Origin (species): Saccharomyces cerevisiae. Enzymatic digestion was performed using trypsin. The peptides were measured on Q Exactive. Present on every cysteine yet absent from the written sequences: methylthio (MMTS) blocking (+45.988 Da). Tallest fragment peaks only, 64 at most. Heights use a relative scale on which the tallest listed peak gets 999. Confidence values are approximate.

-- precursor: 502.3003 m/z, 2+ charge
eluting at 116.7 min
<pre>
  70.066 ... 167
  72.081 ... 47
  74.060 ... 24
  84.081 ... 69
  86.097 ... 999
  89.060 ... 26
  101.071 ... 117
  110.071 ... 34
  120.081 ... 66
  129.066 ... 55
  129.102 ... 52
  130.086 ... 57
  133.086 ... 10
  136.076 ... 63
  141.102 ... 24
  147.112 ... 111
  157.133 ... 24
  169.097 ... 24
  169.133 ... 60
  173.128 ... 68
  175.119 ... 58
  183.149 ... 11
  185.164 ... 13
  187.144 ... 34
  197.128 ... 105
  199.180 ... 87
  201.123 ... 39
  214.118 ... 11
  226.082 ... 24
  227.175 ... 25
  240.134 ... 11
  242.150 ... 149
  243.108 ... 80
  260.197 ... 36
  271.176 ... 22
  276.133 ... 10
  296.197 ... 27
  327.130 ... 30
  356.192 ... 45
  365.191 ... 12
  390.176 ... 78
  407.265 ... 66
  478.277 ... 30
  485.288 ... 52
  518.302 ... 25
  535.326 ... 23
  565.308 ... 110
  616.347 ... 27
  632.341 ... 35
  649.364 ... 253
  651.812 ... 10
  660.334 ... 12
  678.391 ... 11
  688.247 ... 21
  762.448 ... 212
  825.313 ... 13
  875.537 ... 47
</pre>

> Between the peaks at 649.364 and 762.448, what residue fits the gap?
Peak-to-peak difference 113.084; matches leucine or isoleucine (L/I), residue mass 113.084.

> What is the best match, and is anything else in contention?
GALLNQFIK
Estimated probability: 99%

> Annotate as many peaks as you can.
y1 at 147.11, y2 at 260.20, y3 at 407.27, y4 at 535.33, y5 at 649.36, y6 at 762.45, y7 at 875.54, b2 at 129.07, b3 at 242.15, y1-H2O at 129.10, y1-NH3 at 130.09, y4-NH3 at 518.30, y5-NH3 at 632.34, a2 at 101.07, internal LL-CO at 199.18, internal LL at 227.18, internal NQ at 243.11, internal QF at 276.13, internal LNQ at 356.19, internal NQF at 390.18, imm. K-NH3 at 84.08, imm. L/I at 86.10, imm. F at 120.08

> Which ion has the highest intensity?
Ion imm. L/I is the peak at m/z 86.097: the immonium ion of leucine or isoleucine.

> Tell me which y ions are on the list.
y1, y2, y3, y4, y5, y6 and y7.

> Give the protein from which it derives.
Translation initiation factor eIF2B subunit delta (GCD2, P12754), residues 548 to 556.